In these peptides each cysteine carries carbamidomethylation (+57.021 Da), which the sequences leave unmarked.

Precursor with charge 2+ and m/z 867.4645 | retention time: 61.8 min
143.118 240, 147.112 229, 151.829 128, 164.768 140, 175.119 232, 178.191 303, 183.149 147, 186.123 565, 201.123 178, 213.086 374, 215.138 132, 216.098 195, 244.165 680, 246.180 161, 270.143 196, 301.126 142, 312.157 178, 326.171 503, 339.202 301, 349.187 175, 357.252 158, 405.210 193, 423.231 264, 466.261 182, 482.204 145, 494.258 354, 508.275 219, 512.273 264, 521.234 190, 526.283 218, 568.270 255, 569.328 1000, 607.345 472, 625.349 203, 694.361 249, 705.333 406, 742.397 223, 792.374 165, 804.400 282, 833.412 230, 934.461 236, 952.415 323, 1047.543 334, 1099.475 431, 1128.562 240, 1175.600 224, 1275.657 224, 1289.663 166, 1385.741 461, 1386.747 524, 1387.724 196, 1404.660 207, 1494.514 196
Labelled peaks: y12 isotope 1386.747, b11^2+ 607.345, y12 1385.741, y9 1047.543, y8 934.461, y7 833.412, y1 147.112, y10 1175.600, y4 521.234, b3 349.187, y2 246.180
Plausible peptides:
1. YGKPLQLTLQACDVK (99%)
Molecular formula: C77H128N20O23S
Explained intensity: 22%
Cleavages seen: 8 of 14
Protein: Zinc finger ZZ-type and EF-hand domain-containing protein 1 (ZZEF1, O43149)
Residues: 524-538
Measured neutral mass: 1732.914 Da
Order not shown by the fragments: Y1-K3, P4-L5, L9-A11, C12-D13

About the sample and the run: Species of origin: Homo sapiens. Recorded for this sample: material: retinal pigment epithelium, organelle-enriched fraction; clinical group: no AMD (Minnesota Grading System stage 1). Proteins were proteolysed with trypsin. The mass spectrometer used for acquisition was Orbitrap Fusion Lumos.